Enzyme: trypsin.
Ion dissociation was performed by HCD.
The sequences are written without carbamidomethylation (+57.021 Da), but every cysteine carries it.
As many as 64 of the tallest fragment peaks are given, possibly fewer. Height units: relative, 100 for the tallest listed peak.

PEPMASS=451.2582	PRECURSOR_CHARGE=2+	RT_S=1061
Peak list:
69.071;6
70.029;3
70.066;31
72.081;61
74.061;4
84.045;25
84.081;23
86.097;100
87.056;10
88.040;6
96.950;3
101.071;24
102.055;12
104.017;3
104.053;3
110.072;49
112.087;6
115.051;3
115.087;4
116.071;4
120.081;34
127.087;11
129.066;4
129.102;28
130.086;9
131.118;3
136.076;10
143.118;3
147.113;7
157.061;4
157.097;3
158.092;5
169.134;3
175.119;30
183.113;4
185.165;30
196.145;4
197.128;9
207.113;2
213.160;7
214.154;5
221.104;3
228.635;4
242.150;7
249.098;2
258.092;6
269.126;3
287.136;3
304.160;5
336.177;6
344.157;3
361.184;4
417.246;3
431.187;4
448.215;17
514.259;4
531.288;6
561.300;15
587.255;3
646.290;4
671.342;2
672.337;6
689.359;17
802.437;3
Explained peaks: V immonium at 72.08 | E-H2O immonium at 84.05 | L/I immonium at 86.10 | Q immonium at 101.07 | E immonium at 102.06 | R-NH3 immonium at 112.09 | y1-NH3 at 158.09 | y1 at 175.12 | a2 at 185.17 | b2 at 213.16 | int. LQ-CO at 214.15 | int. LQ at 242.15 | y2-NH3 at 287.14 | y2 at 304.16 | y6-H2O++ at 336.18 | y3-NH3 at 344.16 | y3 at 361.18 | y4-NH3 at 431.19 | y4 at 448.22 | y5 at 561.30 | y6-H2O at 671.34 | y6-NH3 at 672.34 | y6 at 689.36 | y7 at 802.44
Candidate: VLQISGER
ID confidence: 0.99
Modified residues: none; Error: -1.1 ppm; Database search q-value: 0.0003; Measured neutral mass: 900.502 Da